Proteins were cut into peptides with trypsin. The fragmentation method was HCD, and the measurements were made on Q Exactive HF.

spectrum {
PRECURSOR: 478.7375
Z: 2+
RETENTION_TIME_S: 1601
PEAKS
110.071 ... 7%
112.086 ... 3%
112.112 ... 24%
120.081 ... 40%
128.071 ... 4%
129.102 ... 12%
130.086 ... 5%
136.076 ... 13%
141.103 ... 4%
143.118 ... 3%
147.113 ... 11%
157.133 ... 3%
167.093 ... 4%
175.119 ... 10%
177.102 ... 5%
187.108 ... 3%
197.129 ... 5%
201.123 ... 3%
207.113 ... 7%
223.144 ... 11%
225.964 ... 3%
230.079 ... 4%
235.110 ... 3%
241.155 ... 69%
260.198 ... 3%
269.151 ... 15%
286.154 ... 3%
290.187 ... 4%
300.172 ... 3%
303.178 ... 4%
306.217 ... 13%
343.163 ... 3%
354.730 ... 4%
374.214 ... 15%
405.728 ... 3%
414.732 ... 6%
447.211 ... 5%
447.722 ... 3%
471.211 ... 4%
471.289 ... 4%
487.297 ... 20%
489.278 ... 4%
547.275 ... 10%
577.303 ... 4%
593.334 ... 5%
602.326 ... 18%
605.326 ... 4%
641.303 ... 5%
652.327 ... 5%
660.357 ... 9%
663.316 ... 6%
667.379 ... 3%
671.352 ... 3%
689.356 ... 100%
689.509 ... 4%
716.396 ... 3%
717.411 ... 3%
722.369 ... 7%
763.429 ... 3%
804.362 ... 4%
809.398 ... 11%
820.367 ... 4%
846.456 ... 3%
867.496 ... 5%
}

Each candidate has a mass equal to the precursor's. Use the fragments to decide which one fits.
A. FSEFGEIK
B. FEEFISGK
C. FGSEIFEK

A, peptide FSEFGEIK. Matching b and y ions: 6 for A, 2 for B and 2 for C.

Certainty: 90%
Explained peaks:
120.081 immonium F
129.102 y1-H2O
809.398 y7
147.113 y1
722.369 y6
207.113 a2
593.334 y5
130.086 y1-NH3
235.110 b2
260.198 y2